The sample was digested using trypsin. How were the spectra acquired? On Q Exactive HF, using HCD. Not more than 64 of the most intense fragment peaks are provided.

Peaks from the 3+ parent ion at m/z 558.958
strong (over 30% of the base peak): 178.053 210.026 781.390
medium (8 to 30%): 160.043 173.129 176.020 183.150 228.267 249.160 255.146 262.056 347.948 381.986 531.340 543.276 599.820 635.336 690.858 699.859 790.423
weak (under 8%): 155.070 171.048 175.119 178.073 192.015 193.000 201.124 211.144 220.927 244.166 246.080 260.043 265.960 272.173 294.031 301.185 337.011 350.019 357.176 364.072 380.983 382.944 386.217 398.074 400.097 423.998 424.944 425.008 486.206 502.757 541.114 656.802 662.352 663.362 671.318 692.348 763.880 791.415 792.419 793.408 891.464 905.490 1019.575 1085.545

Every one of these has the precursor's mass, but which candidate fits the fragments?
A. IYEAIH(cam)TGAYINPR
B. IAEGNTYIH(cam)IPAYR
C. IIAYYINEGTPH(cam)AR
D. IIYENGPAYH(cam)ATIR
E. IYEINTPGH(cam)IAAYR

Best fit: A
How many b and y ions does each candidate match? 12 for A, 2 for B, 2 for C, 2 for D and 4 for E.

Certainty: 0.90
What each peak is: y13 2+ (781.390), y12 2+ (699.859), y12-H2O 2+ (690.858), y11 2+ (635.336), a2 (249.160), y9 2+ (543.276), y10 2+ (599.820), y2-NH3 (255.146), y7 (790.423), y1 (175.119), y8 (891.464), y9 (1085.545), y2 (272.173), y3 (386.217), y5 (662.352)